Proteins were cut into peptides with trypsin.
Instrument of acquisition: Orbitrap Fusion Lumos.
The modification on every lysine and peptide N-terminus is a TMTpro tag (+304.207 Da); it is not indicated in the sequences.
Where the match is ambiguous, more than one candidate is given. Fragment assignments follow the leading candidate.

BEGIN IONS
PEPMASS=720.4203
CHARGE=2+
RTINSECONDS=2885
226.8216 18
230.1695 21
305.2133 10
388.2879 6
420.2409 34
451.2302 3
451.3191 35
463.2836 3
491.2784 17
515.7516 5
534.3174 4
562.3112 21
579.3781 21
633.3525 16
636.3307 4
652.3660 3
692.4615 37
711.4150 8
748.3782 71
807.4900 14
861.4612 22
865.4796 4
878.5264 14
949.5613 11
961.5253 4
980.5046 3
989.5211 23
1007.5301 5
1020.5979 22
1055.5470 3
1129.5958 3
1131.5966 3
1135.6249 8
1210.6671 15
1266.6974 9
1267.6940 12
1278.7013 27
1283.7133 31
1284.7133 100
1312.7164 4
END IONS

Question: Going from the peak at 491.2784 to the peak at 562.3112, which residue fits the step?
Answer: A residue mass of 71.0371, that of alanine (A), matches the observed gap of 71.0328.

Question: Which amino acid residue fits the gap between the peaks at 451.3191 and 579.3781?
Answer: The gap amounts to 128.0590; the matching residue is glutamine (Q) at residue mass 128.0586.

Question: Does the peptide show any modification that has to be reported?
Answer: No.

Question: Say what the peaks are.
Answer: 748.3782 (b(5)), 692.4615 (y(3)), 451.3191 (y(1)), 420.2409 (b(1)), 989.5211 (b(7)), 861.4612 (b(6)), 1020.5979 (y(7)), 562.3112 (b(3)), 579.3781 (y(2)), 491.2784 (b(2)), 633.3525 (b(4)), 878.5264 (y(5)), 807.4900 (y(4)), 949.5613 (y(6)), 305.2133 (cleaved tag), 711.4150 (p-H2O^2), 534.3174 (a(3)), 961.5253 (a(7)), 463.2836 (a(2))

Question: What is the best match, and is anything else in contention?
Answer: DAAADLQK - firm

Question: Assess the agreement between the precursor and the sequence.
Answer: The calculated value is m/z 720.4211, and the resulting error is -1.1 ppm.

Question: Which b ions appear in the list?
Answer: b1, b2, b3, b4, b5, b6 and b7.

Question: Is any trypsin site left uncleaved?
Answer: None.